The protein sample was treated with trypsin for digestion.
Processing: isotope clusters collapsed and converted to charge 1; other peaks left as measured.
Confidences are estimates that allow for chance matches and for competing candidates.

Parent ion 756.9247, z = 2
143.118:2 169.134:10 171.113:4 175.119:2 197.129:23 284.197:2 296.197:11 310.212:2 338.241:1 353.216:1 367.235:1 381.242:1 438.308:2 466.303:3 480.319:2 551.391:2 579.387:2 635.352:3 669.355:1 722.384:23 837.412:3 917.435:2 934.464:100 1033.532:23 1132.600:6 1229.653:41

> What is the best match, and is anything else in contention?
GLLPVVPDSPYTVR 0.99

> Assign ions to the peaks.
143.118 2 a2
169.134 10 int. PV-CO
171.113 4 b2
175.119 2 y1
197.129 23 int. PV
284.197 2 b3
296.197 11 int. PVV
310.212 2 int. LPV
338.241 1 unassigned
353.216 1 unassigned
367.235 1 unassigned
381.242 1 unassigned
438.308 2 unassigned
466.303 3 unassigned
480.319 2 b5
551.391 2 a6
579.387 2 b6
635.352 3 y5
669.355 1 unassigned
722.384 23 y6
837.412 3 y7
917.435 2 y8-NH3
934.464 100 y8
1033.532 23 y9
1132.600 6 y10
1229.653 41 y11